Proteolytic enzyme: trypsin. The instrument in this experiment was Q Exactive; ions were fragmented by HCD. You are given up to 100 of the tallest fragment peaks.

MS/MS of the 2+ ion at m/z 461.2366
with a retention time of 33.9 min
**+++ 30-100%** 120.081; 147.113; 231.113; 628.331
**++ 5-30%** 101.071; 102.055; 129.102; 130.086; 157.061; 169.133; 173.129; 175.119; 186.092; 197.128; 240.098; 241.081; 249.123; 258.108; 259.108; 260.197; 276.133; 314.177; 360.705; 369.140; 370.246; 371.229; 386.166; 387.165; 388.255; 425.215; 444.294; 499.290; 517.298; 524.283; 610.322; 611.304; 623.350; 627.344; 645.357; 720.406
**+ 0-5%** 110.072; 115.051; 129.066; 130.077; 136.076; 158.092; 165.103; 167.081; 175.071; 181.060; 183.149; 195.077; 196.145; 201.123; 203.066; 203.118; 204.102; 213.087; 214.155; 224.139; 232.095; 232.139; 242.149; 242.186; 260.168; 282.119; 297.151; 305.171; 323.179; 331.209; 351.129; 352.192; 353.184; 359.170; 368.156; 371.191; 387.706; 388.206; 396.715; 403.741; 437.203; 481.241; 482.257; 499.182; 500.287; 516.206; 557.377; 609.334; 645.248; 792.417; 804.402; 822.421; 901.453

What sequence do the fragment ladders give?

Charge 2+ and m/z 461.2366 put the neutral mass of the precursor at 920.459 Da.

The y series is read from the C-terminus and starts from water plus a proton (19.018):
y1 147.113: +128.095 = K
y2 260.197: +113.084 = L/I
y3 388.255: +128.058 = Q
y4 517.298: +129.043 = E
y5 645.357: +128.059 = Q
y6 792.417: +147.060 = F
Subtracting the last y ion from MH+: 129.05 = E

Matched to EFQEQLK, 920.460 Da calc. These steps cannot tell L from I.

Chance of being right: 0.99
Annotation: 101.071 (immonium Q), 102.055 (a1), 120.081 (immonium F), 129.102 (y1-H2O), 130.086 (y1-NH3), 147.113 (y1), 214.155 (internal-QL-CO), 240.098 (internal-QE-H2O), 242.149 (internal-QL), 242.186 (y2-H2O), 249.123 (a2), 258.108 (internal-QE), 259.108 (b2-H2O), 260.197 (y2), 276.133 (internal-FQ), 314.177 (y5-H2O²⁺), 323.179 (y5²⁺), 353.184 (internal-EQL-H2O), 368.156 (internal-QEQ-H2O), 370.246 (y3-H2O), 371.191 (internal-EQL), 371.229 (y3-NH3), 386.166 (internal-QEQ), 387.165 (b3-H2O), 387.706 (y6-H2O²⁺), 388.206 (y6-NH3²⁺), 388.255 (y3), 396.715 (y6²⁺), 499.290 (y4-H2O), 516.206 (b4-H2O), 517.298 (y4), 627.344 (y5-H2O), 628.331 (y5-NH3), 645.248 (b5-NH3), 645.357 (y5), 792.417 (y6)